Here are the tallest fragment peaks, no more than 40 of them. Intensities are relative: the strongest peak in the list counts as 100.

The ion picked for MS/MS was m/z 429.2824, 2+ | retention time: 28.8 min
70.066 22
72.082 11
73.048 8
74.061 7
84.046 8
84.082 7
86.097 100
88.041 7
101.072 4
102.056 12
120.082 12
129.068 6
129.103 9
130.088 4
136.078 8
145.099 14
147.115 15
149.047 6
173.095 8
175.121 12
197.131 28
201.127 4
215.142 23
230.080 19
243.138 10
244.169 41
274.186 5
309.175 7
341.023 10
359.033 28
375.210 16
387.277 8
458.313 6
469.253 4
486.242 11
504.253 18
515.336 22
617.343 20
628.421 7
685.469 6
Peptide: no confident match

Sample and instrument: Species sampled: Homo sapiens. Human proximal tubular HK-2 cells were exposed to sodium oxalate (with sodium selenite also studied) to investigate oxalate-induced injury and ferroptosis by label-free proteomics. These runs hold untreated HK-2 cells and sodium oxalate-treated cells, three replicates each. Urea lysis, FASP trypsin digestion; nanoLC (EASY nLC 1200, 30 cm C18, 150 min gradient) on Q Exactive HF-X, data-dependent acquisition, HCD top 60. The sample: strain: HK-2; material: cells. Protein digestion was performed with trypsin. Which fragmentation method? HCD.